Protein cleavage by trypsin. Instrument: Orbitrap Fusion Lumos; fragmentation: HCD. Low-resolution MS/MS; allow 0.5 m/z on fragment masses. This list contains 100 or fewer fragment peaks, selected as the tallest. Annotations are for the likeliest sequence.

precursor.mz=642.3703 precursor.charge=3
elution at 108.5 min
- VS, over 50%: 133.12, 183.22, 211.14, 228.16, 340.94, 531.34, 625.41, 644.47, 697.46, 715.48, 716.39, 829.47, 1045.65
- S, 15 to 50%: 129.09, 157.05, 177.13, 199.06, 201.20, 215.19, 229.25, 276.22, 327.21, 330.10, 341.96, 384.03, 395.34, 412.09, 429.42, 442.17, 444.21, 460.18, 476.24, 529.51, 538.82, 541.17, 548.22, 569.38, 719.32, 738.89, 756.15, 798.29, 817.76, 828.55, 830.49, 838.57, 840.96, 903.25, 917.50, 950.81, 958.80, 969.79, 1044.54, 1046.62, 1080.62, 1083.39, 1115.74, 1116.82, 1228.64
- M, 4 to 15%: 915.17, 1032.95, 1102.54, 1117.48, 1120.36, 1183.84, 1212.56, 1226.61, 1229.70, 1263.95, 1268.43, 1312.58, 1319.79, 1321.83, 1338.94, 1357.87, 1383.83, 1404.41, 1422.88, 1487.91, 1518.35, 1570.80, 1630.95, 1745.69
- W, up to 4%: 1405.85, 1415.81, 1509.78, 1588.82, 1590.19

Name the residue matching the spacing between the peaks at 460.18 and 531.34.
A difference of 71.16 is observed; it matches alanine (A), residue mass 71.04.

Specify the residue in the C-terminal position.
The residue is lysine (K).

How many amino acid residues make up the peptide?
It has 18 residues.

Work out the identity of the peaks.
276.22 → y2+ +EK
460.18 → y4+ +AI
531.34 → y5+ +A
644.47 → y6+ +I
715.48 → y7+ +A
828.55 → y8+ +L
1044.54 → y10+ +SE
1115.74 → y11+ +A
1228.64 → y12+ +L
228.16 → b2+ +IN
569.38 → b5+ +IEV
697.46 → b6+ +Q
129.09 → y1-H2O+
211.14 → b2-NH3+
1080.62 → b10-NH3+
840.96 → y16-NH3++ or y16-H2O++
1229.70 → y12+ isotope

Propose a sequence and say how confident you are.
INIEVQLASELAIAAIEK [secure, 99%]